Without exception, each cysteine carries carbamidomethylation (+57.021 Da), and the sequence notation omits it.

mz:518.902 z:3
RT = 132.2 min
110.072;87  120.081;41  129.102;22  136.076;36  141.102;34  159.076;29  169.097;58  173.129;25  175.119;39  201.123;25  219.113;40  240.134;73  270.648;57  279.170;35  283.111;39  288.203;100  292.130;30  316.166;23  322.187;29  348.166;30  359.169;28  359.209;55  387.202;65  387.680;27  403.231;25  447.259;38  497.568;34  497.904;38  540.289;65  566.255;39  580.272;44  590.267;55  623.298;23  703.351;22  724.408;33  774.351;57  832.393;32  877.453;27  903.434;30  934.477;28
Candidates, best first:
* M(+15.99)YLDEIGHEEFR (firm)
Modified residues: oxidation on M1
Elemental formula: C68H99N17O23S
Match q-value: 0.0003
Observed mass: 1553.684 Da
Order not shown by the fragments: M1-L3, D4-I6
Fragment matches: 110.072 [imm. H] | 120.081 [imm. F] | 136.076 [imm. Y] | 175.119 [y1] | 283.111 [a2] | 322.187 [y2] | 359.169 [y5++] | 387.680 [y6++] | 497.568 [parent-CH4SO+++] | 497.904 [parent-CH4SO+++ M+1] | 566.255 [y9++] | 580.272 [y4] | 774.351 [y6]

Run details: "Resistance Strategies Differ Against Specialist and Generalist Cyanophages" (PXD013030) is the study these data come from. Recorded for this sample: organism: Synechococcus; treatment: cyanophage infection. Protease for the digest: trypsin. Recorded with HCD fragmentation (instrument: Q Exactive).